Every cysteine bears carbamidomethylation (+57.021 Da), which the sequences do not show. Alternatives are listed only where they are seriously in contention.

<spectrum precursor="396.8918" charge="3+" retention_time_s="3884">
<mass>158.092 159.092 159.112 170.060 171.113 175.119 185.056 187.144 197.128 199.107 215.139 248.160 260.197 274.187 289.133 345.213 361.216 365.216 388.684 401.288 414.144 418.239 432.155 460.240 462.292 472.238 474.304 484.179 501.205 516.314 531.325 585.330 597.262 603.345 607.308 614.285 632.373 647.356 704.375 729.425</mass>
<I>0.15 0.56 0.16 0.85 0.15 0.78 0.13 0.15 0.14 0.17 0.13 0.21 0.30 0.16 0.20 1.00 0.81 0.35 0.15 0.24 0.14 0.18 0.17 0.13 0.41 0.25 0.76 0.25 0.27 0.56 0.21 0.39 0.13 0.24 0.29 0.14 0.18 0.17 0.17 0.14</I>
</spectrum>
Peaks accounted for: [(260.20, "y_2 +LK"), (462.29, "y_4 +TT"), (501.21, "b_4"), (614.29, "b_5 +L"), (484.18, "b_4-NH3"), (597.26, "b_5-NH3")]
Peptide call: DNDRLLTTLK - very likely or KVDELELSVR picked at isotope +1 - long shot
Chemical formula: C50H89N15O18
Theoretical neutral mass: 1187.6510 Da
Explained intensity: 13%
Cleavages seen: 4 of 9
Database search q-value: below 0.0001
Protein's organism: Ruegeria pomeroyi
Another precursor seems to contribute: LKMEIEDPTIKDR, charge 4, m/z 397.72; its peaks: y_1 175.12, y_3 418.24, y_4 531.33, y_5 632.37, y_6 729.43

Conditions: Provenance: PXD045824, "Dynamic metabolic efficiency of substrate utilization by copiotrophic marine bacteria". Species listed for the study: Alteromonas macleodii and Ruegeria pomeroyi DSS-3. Experimental condition: strain: DSS-3; material: cells; medium: glucose + acetate. Proteins were proteolysed with trypsin. Run on Orbitrap Fusion.